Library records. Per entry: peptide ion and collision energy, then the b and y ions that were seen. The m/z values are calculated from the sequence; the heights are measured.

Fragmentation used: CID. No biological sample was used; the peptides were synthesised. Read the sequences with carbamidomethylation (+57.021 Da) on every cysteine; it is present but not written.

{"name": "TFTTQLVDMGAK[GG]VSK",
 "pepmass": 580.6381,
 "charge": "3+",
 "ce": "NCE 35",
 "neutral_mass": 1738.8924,
 "mass": [234.145, 249.123, 323.698, 333.213, 350.171, 352.208, 417.729, 451.219, 475.242, 524.776, 575.351, 645.348, 646.388, 692.361, 695.872, 703.410, 704.350, 746.395, 791.430, 797.401, 819.930, 834.450, 906.457, 949.477],
 "abundance": [3, 13, 2, 3, 2, 3, 11, 3, 11, 8, 3, 8, 7, 7, 16, 13, 6, 100, 3, 3, 7, 5, 2, 7],
 "label": ["y2", "b2", "y5²⁺", "y3", "b3", "y6²⁺", "y7²⁺", "b4", "y8²⁺", "y9²⁺", "y4", "y11²⁺", "y5", "b6", "y12²⁺", "y6", "b12²⁺", "y13²⁺", "b7", "b14²⁺", "y14²⁺", "y7", "b8", "y8"]}

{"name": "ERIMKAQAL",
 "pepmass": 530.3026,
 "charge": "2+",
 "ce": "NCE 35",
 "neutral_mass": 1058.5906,
 "mass": [203.139, 265.641, 286.151, 329.689, 331.198, 365.207, 387.731, 399.235, 402.235, 429.237, 464.755, 465.781, 658.370, 661.370, 729.408, 774.454, 857.466, 928.503],
 "abundance": [5, 2, 20, 4, 5, 14, 1, 41, 8, 17, 47, 100, 48, 5, 40, 9, 12, 2],
 "label": ["y2", "b4²⁺", "b2", "b5²⁺", "y3", "b6²⁺", "y7²⁺", "b3", "y4", "b7²⁺", "b8²⁺", "y8²⁺", "b5", "y6", "b6", "y7", "b7", "b8"]}

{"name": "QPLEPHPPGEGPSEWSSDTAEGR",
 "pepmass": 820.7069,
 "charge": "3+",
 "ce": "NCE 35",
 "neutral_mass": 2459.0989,
 "mass": [232.140, 361.183, 432.220, 504.723, 533.268, 569.244, 648.295, 661.286, 662.320, 689.797, 702.357, 735.327, 782.829, 822.359, 831.356, 863.397, 879.882, 948.411, 964.427, 996.938, 1008.438, 1050.469, 1061.459, 1114.990, 1118.001, 1137.481, 1143.501, 1224.513, 1321.566, 1378.587],
 "abundance": [2, 3, 7, 7, 30, 1, 11, 8, 2, 9, 4, 25, 1, 3, 2, 1, 100, 2, 1, 60, 29, 1, 7, 2, 19, 4, 2, 2, 2, 5],
 "label": ["y2", "y3", "y4", "y9²⁺", "y5", "y10²⁺", "y6", "y12²⁺", "b13²⁺", "y13²⁺", "b6", "y7", "y15²⁺", "y8", "y16²⁺", "b16²⁺", "y17²⁺", "y18²⁺", "b18²⁺", "y19²⁺", "y9", "b20²⁺", "y20²⁺", "b21²⁺", "y21²⁺", "y10", "b22²⁺", "y11", "y12", "y13"]}

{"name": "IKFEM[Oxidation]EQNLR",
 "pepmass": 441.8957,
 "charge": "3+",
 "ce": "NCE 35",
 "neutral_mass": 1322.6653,
 "mass": [175.119, 201.627, 242.186, 265.656, 288.203, 330.177, 333.170, 389.255, 397.691, 402.246, 403.695, 461.721, 468.216, 518.297, 530.305, 541.750, 575.284, 605.798, 659.347, 665.333, 794.375, 806.383],
 "abundance": [5, 1, 17, 2, 10, 2, 6, 3, 10, 32, 16, 13, 2, 7, 13, 100, 3, 35, 6, 4, 4, 2],
 "label": ["y1", "y3²⁺", "b2", "y4²⁺", "y2", "y5²⁺", "b5²⁺", "b3", "b6²⁺", "y3", "y6²⁺", "b7²⁺", "y7²⁺", "b4", "y4", "y8²⁺", "b9²⁺", "y9²⁺", "y5", "b5", "b6", "y6"]}

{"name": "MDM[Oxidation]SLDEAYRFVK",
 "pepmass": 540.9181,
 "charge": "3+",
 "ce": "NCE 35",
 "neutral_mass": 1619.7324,
 "mass": [247.075, 392.229, 394.110, 456.751, 481.142, 514.264, 570.806, 594.226, 614.322, 614.752, 687.840, 709.253, 712.414, 737.821, 745.353, 783.451, 838.296, 912.494],
 "abundance": [6, 4, 5, 8, 1, 11, 4, 1, 16, 17, 61, 4, 2, 4, 100, 2, 1, 1],
 "label": ["b2", "y6²⁺", "b3", "y7²⁺", "b4", "y8²⁺", "y9²⁺", "b5", "y10²⁺", "b10²⁺", "y11²⁺", "b6", "y5", "b12²⁺", "y12²⁺", "y6", "b7", "y7"]}

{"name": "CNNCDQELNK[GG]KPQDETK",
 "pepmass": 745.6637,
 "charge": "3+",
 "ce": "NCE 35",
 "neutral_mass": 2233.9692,
 "mass": [248.160, 275.081, 359.174, 377.203, 389.124, 423.222, 492.230, 544.291, 549.154, 601.312, 620.289, 657.854, 664.181, 695.777, 717.341, 722.376, 759.825, 786.405, 792.240, 843.918, 845.436, 872.380, 921.283, 923.934, 929.894, 980.955, 994.415, 1034.367, 1037.977, 1044.939, 1087.574, 1148.410, 1201.617, 1390.547],
 "abundance": [12, 8, 11, 11, 9, 7, 5, 11, 3, 21, 3, 33, 13, 8, 74, 22, 3, 30, 4, 62, 18, 3, 20, 55, 13, 100, 31, 8, 11, 13, 4, 2, 3, 2],
 "label": ["y2", "b2", "y6²⁺", "y3", "b3", "y7²⁺", "y4", "y8²⁺", "b4", "y9²⁺", "y5", "y10²⁺", "b5", "b10²⁺", "y6", "y11²⁺", "b11²⁺", "y12²⁺", "b6", "y13²⁺", "y7", "b13²⁺", "b7", "y14²⁺", "b14²⁺", "y15²⁺", "b15²⁺", "b8", "y16²⁺", "b16²⁺", "y8", "b9", "y9", "b10"]}

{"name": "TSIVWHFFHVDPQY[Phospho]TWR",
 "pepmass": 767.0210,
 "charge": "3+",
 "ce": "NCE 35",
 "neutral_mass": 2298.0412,
 "mass": [302.171, 361.198, 401.239, 417.171, 462.246, 465.697, 523.211, 572.745, 578.290, 587.319, 627.825, 641.274, 685.338, 705.276, 714.808, 724.378, 733.864, 788.343, 797.894, 833.334, 856.872, 871.446, 919.409, 930.387, 949.912, 969.932, 999.446, 1018.515, 1045.414, 1055.988, 1062.972, 1099.504, 1144.482, 1155.573, 1254.642, 1281.541, 1369.669, 1428.610],
 "abundance": [5, 2, 6, 2, 4, 29, 4, 2, 18, 2, 9, 10, 100, 7, 8, 9, 13, 10, 3, 3, 36, 5, 4, 75, 72, 11, 43, 9, 24, 13, 3, 3, 6, 5, 2, 2, 10, 1],
 "label": ["b3", "y2", "b4", "y5²⁺", "y3", "y6²⁺", "y7²⁺", "y8²⁺", "b9²⁺", "b5", "b10²⁺", "y9²⁺", "b11²⁺", "y4", "y10²⁺", "b6", "b12²⁺", "y11²⁺", "b13²⁺", "y5", "y12²⁺", "b7", "b14²⁺", "y6", "y13²⁺", "b15²⁺", "y14²⁺", "b8", "y7", "y15²⁺", "b16²⁺", "y16²⁺", "y8", "b9", "b10", "y9", "b11", "y10"]}

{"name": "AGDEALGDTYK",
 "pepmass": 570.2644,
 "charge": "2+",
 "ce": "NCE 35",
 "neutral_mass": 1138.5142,
 "mass": [244.093, 292.140, 310.176, 373.135, 411.224, 444.173, 506.235, 526.251, 534.746, 557.257, 583.272, 614.278, 696.356, 729.305, 767.393, 830.353, 896.436, 993.416, 1011.463, 1068.484],
 "abundance": [10, 2, 8, 11, 11, 21, 7, 14, 2, 41, 100, 5, 67, 5, 41, 3, 9, 4, 5, 2],
 "label": ["b3", "y5²⁺", "y2", "b4", "y3", "b5", "y9²⁺", "y4", "y10²⁺", "b6", "y5", "b7", "y6", "b8", "y7", "b9", "y8", "b10", "y9", "y10"]}

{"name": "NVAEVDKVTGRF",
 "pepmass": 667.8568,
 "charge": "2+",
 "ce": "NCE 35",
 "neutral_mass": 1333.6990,
 "mass": [214.119, 285.156, 322.187, 354.214, 379.209, 411.727, 414.198, 428.232, 461.261, 478.756, 480.257, 513.267, 525.783, 561.301, 579.325, 585.317, 610.835, 628.294, 707.420, 756.389, 822.447, 855.457, 921.515, 956.505, 1050.558, 1121.595, 1169.627],
 "abundance": [15, 13, 2, 2, 10, 2, 21, 2, 5, 6, 38, 8, 10, 100, 32, 48, 8, 13, 43, 5, 40, 11, 33, 8, 21, 38, 2],
 "label": ["b2", "b3", "y2", "y6²⁺", "y3", "y7²⁺", "b4", "b8²⁺", "y8²⁺", "b9²⁺", "y4", "b5", "y9²⁺", "y10²⁺", "y5", "b11²⁺", "y11²⁺", "b6", "y6", "b7", "y7", "b8", "y8", "b9", "y9", "y10", "b11"]}

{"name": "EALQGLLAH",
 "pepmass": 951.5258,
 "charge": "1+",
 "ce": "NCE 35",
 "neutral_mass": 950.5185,
 "mass": [314.171, 340.198, 442.230, 453.282, 499.251, 510.303, 612.335, 638.362, 725.419, 751.446, 796.456, 822.483],
 "abundance": [4, 17, 7, 11, 4, 21, 24, 26, 50, 46, 100, 15],
 "label": ["b3", "y3", "b4", "y4", "b5", "y5", "b6", "y6", "b7", "y7", "b8", "y8"]}

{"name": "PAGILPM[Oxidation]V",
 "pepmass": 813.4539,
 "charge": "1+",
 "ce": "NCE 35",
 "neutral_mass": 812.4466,
 "mass": [265.122, 339.203, 362.174, 452.287, 475.258, 549.340, 645.364, 696.375],
 "abundance": [3, 12, 100, 42, 20, 4, 2, 10],
 "label": ["y2", "b4", "y3", "b5", "y4", "b6", "y6", "b7"]}

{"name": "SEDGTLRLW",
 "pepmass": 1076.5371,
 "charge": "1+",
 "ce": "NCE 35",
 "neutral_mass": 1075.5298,
 "mass": [474.282, 587.366, 745.436, 759.363, 860.462, 872.447],
 "abundance": [1, 2, 100, 15, 20, 6],
 "label": ["y3", "y4", "y6", "b7", "y7", "b8"]}

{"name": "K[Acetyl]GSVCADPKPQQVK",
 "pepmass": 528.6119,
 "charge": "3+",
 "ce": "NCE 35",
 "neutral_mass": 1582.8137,
 "mass": [228.134, 315.166, 412.753, 414.235, 574.265, 585.800, 599.351, 635.335, 669.827, 678.851, 707.361, 760.329, 824.499],
 "abundance": [3, 2, 100, 2, 1, 2, 26, 3, 2, 8, 10, 38, 3],
 "label": ["b2", "b3", "y7²⁺", "b4", "b5", "y10²⁺", "y5", "y11²⁺", "b12²⁺", "y12²⁺", "y13²⁺", "b7", "y7"]}

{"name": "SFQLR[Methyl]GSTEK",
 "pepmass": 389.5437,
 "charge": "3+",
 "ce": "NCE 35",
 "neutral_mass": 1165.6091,
 "mass": [235.108, 323.687, 346.190, 363.166, 377.203, 402.732, 466.762, 521.257, 540.296],
 "abundance": [11, 3, 3, 1, 1, 14, 100, 3, 5],
 "label": ["b2", "b5²⁺", "y6²⁺", "b3", "y3", "y7²⁺", "y8²⁺", "y5", "y9²⁺"]}